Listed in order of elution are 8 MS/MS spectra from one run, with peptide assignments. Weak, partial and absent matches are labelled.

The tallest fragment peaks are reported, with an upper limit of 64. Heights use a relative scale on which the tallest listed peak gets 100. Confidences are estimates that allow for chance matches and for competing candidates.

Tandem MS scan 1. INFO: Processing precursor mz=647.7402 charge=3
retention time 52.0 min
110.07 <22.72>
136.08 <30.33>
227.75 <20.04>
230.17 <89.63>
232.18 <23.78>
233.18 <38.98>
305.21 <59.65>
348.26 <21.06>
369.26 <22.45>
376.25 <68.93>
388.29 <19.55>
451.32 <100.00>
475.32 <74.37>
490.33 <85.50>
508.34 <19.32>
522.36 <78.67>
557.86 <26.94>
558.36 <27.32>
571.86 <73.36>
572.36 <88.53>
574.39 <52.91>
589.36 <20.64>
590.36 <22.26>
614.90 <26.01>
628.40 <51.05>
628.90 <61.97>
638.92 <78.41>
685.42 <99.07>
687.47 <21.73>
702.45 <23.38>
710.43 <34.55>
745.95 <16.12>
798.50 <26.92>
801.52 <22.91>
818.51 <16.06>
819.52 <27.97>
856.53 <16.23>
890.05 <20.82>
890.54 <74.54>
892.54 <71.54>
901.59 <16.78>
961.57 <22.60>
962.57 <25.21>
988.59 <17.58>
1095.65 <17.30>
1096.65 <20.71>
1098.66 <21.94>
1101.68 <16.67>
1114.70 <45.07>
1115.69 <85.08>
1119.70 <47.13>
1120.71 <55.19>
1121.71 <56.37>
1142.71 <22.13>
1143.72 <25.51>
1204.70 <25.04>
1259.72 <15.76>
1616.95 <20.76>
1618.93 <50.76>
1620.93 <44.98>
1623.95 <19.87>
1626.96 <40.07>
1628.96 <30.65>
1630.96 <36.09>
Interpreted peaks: 451.32 is y(1) +K[TMTpro], 522.36 is y(2) +A, 685.42 is y(3) +Y, 798.50 is y(4) +I, 961.57 is y(5) +Y, 369.26 is b(1)++ +[TMTpro]-K[TMTpro], 490.33 is b(3)++ +LE, 1142.71 is b(4) +Y, 571.86 is b(4)++, 628.40 is b(5)++ +I, 136.08 is Y immonium, 305.21 is cleaved tag, 572.36 is b(4)++ iso1, 628.90 is b(5)++ iso1, 962.57 is y(5) iso1, 1143.72 is b(4) iso1
Best candidate: [TMTpro]-K[TMTpro]LEYIYAK[TMTpro] picked at isotope +1
Conf.: 99%
Runners-up: none
Molecular formula: C74[13C]21H153N13[15N]6O22 | Intensity explained: 34% | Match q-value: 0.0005

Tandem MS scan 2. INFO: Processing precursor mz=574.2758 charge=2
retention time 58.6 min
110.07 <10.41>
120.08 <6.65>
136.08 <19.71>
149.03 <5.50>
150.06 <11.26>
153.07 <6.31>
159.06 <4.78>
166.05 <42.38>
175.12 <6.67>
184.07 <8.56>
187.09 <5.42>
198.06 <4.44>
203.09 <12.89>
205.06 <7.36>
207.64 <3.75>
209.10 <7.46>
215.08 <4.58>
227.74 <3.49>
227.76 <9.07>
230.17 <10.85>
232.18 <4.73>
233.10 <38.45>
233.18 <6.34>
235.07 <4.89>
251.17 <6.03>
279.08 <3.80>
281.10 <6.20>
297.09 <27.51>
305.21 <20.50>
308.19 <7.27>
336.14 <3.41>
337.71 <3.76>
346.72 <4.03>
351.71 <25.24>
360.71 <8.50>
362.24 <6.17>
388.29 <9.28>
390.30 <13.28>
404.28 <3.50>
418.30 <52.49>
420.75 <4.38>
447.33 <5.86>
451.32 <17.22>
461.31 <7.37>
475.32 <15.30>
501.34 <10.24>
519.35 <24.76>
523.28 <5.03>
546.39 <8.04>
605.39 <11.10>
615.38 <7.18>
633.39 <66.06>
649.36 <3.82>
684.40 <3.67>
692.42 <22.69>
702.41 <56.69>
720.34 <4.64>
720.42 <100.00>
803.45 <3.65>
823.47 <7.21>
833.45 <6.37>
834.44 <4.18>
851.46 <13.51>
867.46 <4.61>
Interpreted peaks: 166.05 is y(1) +M[Oxidation], 297.09 is y(2) +M, 418.30 is b(1) +[TMTpro]-L, 519.35 is b(2) +T, 633.39 is b(3) +N, 720.42 is b(4) +S, 851.46 is b(5) +M, 233.10 is y(2)-CH4SO, 279.08 is y(2)-H2O, 501.34 is b(2)-H2O, 615.38 is b(3)-H2O, 702.41 is b(4)-H2O, 833.45 is b(5)-H2O, 390.30 is a(1), 605.39 is a(3), 692.42 is a(4), 823.47 is a(5), 305.21 is cleaved tag
Best candidate: [TMTpro]-LTNSMMM[Oxidation]
Conf.: 90%
Runners-up: [TMTpro]-LTNSMM[Oxidation]M [5%]
Positional isomers that this scan does not fully resolve.
Molecular formula: C40[13C]7H83N9[15N]2O15S3 | Intensity explained: 61% | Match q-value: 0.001

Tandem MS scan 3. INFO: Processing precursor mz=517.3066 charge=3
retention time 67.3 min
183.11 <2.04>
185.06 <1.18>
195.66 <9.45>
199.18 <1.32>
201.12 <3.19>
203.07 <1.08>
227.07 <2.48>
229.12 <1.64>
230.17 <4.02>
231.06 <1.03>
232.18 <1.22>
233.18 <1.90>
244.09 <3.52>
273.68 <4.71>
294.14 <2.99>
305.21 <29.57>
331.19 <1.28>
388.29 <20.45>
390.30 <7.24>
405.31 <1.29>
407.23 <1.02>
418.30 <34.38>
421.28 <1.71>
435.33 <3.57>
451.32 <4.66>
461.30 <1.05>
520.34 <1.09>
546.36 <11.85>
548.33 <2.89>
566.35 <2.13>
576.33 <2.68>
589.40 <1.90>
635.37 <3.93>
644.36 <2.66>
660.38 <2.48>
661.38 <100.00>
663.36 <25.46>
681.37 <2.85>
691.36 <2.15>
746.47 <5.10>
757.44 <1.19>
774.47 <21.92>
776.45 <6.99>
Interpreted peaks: no assignments
Best candidate: no confident match

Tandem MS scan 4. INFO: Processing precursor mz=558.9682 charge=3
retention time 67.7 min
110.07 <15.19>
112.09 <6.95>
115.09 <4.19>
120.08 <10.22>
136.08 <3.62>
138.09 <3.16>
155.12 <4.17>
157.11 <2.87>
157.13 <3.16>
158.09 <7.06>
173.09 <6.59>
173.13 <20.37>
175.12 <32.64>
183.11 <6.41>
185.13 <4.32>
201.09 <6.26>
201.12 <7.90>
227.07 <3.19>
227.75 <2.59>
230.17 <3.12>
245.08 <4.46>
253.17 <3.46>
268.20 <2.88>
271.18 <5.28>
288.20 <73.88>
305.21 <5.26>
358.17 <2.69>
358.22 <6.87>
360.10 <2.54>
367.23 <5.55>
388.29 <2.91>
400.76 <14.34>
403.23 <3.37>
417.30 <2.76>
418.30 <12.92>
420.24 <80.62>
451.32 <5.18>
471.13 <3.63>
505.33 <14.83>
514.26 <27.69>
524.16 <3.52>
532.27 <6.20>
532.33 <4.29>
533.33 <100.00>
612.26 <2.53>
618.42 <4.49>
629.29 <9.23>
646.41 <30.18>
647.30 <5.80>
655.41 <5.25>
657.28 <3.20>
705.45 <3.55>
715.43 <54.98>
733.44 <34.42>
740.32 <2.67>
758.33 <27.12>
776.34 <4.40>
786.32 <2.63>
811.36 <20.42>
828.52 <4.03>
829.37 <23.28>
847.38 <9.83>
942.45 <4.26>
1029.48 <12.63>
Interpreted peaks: no assignments
Best candidate: no reliable match

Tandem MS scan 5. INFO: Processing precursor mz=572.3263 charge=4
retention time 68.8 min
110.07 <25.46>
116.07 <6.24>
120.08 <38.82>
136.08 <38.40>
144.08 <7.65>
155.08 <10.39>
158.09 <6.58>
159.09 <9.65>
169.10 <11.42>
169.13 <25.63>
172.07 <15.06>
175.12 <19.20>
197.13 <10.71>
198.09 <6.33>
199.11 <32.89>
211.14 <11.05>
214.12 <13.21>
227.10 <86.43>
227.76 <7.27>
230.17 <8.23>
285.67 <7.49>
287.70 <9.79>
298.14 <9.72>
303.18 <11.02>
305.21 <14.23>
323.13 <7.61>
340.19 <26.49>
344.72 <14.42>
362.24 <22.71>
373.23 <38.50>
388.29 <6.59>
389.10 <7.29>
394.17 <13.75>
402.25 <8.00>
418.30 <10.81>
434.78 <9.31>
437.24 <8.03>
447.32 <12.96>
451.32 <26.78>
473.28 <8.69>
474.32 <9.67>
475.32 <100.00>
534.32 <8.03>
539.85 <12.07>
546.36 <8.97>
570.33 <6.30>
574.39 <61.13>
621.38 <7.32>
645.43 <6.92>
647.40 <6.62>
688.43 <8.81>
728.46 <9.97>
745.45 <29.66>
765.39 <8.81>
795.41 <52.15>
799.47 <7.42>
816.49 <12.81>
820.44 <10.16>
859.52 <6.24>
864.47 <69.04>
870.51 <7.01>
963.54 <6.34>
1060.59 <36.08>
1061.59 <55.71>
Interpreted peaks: 175.12 is y(1) +R, 303.18 is y(3) +GA, 402.25 is y(4) +V, 473.28 is y(5) +A, 570.33 is y(6) +P, 285.67 is y(6)++, 864.47 is y(10), 963.54 is y(11) +V, 1060.59 is y(12) +P, 362.24 is b(1) +[TMTpro]-G, 475.32 is b(2) +I, 574.39 is b(3) +V, 688.43 is b(4) +N, 745.45 is b(5) +G, 816.49 is b(6) +A, 158.09 is y(1)-NH3, 799.47 is b(6)-NH3, 447.32 is a(2), 198.09 is int T[Dehydrated]GG, 298.14 is int APE, 340.19 is int PEL, 437.24 is int PELP, 305.21 is cleaved tag
Best candidate: [TMTpro]-GIVNGAAPELPVPT[Dehydrated]GGPAVGAR
Conf.: 85%
Runners-up: none
Molecular formula: C96[13C]7H169N27[15N]2O29 | Intensity explained: 41% | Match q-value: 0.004

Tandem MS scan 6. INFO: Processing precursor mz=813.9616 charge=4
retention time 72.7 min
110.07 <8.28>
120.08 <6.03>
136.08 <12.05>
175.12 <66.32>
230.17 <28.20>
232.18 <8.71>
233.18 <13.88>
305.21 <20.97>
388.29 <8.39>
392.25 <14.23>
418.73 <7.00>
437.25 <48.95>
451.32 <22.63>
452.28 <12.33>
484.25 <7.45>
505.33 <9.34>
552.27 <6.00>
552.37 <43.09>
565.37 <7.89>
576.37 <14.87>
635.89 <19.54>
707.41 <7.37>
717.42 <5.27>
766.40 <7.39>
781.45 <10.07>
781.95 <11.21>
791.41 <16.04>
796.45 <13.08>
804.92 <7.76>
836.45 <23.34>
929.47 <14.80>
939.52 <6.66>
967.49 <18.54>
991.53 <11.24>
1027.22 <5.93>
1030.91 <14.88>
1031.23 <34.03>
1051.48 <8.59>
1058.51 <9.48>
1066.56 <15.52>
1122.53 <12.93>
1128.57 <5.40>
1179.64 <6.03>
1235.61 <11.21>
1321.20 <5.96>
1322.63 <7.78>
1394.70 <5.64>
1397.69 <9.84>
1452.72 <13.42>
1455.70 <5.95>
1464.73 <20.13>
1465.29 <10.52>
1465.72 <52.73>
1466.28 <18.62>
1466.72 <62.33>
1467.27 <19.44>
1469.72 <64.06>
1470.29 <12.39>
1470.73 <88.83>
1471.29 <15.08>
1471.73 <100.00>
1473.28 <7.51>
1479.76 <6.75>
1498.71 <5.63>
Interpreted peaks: 175.12 is y(1) +R, 437.25 is y(3) +VY, 552.27 is y(4) +D, 766.40 is y(6) +TL, 929.47 is y(7) +Y, 1058.51 is y(8) +E, 991.53 is y(13)++, 452.28 is b(1) +[TMTpro]-F, 565.37 is b(2) +I, 635.89 is b(6)++, 717.42 is b(7)++ +Y, 781.45 is b(8)++ +Q, 120.08 is F immonium, 136.08 is Y immonium, 305.21 is cleaved tag, 781.95 is b(8)++ iso1
Best candidate: [TMTpro]-FIK[TMTpro]GTDYQLSK[TMTpro]EYTLDVYR picked at isotope +1
Conf.: 99%
Runners-up: none
Molecular formula: C132[13C]21H238N28[15N]6O42 | Intensity explained: 23% | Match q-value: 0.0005

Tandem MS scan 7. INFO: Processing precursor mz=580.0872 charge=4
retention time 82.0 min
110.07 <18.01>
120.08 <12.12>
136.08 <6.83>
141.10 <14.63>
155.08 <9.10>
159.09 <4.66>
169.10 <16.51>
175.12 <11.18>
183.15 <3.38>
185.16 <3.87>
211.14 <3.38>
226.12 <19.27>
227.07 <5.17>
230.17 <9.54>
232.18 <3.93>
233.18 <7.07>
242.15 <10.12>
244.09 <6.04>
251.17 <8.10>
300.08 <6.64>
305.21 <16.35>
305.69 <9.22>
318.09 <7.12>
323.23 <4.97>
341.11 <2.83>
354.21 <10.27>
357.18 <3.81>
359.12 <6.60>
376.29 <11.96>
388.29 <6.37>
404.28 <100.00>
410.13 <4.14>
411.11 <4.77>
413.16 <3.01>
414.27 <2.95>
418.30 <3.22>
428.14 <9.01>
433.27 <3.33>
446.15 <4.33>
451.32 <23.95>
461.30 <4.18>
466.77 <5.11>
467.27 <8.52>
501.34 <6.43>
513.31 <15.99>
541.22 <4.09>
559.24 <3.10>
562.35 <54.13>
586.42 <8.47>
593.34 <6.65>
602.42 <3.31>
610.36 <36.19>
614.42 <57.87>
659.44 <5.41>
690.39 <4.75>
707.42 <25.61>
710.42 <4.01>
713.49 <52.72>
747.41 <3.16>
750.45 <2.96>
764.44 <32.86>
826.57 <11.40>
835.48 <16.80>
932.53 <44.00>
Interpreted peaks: 175.12 is y(1) +R, 513.31 is y(4) +PQI, 610.36 is y(5) +P, 305.69 is y(5)++, 707.42 is y(6) +P, 354.21 is y(6)++, 764.44 is y(7) +G, 835.48 is y(8) +A, 932.53 is y(9) +P, 466.77 is y(9)++, 404.28 is b(1) +[TMTpro]-V, 501.34 is b(2) +P, 614.42 is b(3) +I, 713.49 is b(4) +V, 826.57 is b(5) +I, 593.34 is y(5)-NH3, 690.39 is y(6)-NH3, 747.41 is y(7)-NH3, 376.29 is a(1), 586.42 is a(3), 141.10 is int PA-CO, 155.08 is int GP, 169.10 is int PA, 183.15 is int PI-CO, 211.14 is int PI, 226.12 is int PQ, 242.15 is int IQ, 244.09 is int QD, 300.08 is int DDS-H2O, 318.09 is int DDS, 357.18 is int IQD, 359.12 is int QDD, 446.15 is int QDDS, 305.21 is cleaved tag, 467.27 is y(9)++ iso1
Best candidate: [TMTpro]-VPIVIQDDSLPAGPPPQIR picked at isotope +1
Conf.: 99%
Runners-up: none
Molecular formula: C99[13C]7H175N25[15N]2O30 | Intensity explained: 73% | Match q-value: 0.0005

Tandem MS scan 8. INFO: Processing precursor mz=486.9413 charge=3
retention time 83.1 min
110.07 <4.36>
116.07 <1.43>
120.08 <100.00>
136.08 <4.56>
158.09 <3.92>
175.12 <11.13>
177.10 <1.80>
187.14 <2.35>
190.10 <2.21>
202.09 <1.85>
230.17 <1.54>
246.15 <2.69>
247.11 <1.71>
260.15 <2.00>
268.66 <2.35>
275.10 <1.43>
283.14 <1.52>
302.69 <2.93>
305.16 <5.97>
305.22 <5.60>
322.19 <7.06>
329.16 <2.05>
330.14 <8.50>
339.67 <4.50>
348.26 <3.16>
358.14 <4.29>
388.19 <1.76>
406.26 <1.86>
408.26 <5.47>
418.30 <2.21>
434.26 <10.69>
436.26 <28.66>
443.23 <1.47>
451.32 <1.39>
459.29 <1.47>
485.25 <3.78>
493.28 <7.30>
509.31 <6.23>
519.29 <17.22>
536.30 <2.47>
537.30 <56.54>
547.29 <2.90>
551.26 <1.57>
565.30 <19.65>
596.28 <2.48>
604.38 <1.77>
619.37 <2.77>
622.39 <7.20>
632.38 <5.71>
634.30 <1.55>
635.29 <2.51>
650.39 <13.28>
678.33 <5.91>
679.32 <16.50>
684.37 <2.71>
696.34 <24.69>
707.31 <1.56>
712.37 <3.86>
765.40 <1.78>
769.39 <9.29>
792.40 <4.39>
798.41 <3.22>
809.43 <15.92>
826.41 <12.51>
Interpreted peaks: 175.12 is y(1) +R, 322.19 is y(2) +F, 485.25 is y(3) +Y, 696.34 is y(5) +QT[Dehydrated], 809.43 is y(6) +L, 436.26 is b(1) +[TMTpro]-M, 537.30 is b(2) +T, 650.39 is b(3) +I, 158.09 is y(1)-NH3, 305.16 is y(2)-NH3, 551.26 is y(4)-NH3, 678.33 is y(5)-H2O, 679.32 is y(5)-NH3, 339.67 is y(5)-H2O++, 792.40 is y(6)-NH3, 519.29 is b(2)-H2O, 632.38 is b(3)-H2O, 408.26 is a(1), 509.31 is a(2), 622.39 is a(3), 247.11 is int T[Dehydrated]Y, 120.08 is F immonium, 136.08 is Y immonium, 305.22 is cleaved tag
Best candidate: [TMTpro]-MTILQT[Dehydrated]YFR
Conf.: 90%
Runners-up: none
Molecular formula: C62[13C]7H108N14[15N]2O16S | Intensity explained: 71% | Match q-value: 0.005

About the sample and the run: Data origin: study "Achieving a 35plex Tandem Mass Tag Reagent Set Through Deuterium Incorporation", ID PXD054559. Sample from Homo sapiens. Sample details: material: cells. The sample was digested using trypsin. Peptide fragmentation: HCD.